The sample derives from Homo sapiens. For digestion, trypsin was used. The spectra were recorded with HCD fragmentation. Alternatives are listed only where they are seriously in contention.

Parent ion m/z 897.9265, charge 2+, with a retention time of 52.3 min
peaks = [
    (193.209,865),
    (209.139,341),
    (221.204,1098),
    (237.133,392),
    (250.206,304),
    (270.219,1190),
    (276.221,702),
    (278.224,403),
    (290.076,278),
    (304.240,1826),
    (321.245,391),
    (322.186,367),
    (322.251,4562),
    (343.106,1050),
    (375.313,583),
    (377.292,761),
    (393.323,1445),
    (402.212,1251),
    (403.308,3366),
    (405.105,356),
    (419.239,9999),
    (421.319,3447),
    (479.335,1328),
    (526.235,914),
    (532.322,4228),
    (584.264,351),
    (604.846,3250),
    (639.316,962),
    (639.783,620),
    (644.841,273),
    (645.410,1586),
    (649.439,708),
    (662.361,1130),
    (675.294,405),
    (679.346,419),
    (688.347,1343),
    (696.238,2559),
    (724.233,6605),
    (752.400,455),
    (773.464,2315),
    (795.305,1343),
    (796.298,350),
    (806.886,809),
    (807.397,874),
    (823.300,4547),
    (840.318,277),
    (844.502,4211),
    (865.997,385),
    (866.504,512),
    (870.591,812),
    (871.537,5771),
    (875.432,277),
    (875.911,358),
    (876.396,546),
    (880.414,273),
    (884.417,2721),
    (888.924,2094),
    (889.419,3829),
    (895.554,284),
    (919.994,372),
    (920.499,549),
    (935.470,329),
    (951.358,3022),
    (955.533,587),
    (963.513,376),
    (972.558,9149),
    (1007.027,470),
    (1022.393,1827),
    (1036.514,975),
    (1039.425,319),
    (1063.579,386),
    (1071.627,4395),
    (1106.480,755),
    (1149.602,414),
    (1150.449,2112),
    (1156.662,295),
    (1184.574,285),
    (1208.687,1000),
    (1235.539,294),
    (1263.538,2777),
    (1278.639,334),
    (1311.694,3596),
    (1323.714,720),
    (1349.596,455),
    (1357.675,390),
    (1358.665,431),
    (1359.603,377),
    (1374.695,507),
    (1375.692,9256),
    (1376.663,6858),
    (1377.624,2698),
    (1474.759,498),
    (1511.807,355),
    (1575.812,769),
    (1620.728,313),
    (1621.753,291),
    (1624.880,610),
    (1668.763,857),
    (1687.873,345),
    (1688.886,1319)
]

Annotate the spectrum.
y2 322.186
y3 419.239
y4 532.322
y5 645.410
y6 773.464
y7 844.502
y8 972.558
y9 1071.627
y10 1208.687
y10 2+ 604.846
y11 1323.714
y11 2+ 662.361
b3 343.106
b6 724.233
b7 823.300
b8 951.358
b9 1022.393
b10 1150.449
b11 1263.538
b14 1620.728
y3-NH3 402.212
y8-NH3 955.533
b12-NH3 1359.603
a6 696.238
a7 795.305
a11 1235.539
prec-H2O 2+ 888.924
prec-NH3 2+ 889.419
HV-CO internal 209.139
HV internal 237.133
C(cam)ED internal 405.105

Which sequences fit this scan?
(pyro)-QAC(cam)EDHVQAQILPFR 0.99

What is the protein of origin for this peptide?
Cullin-4A (CUL4A, Q13619), residues 108 to 122.

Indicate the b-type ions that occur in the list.
b3, b6, b7, b8, b9, b10, b11 and b14.

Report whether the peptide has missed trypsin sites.
No, none.

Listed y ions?
y2, y3, y4, y5, y6, y7, y8, y9, y10 and y11.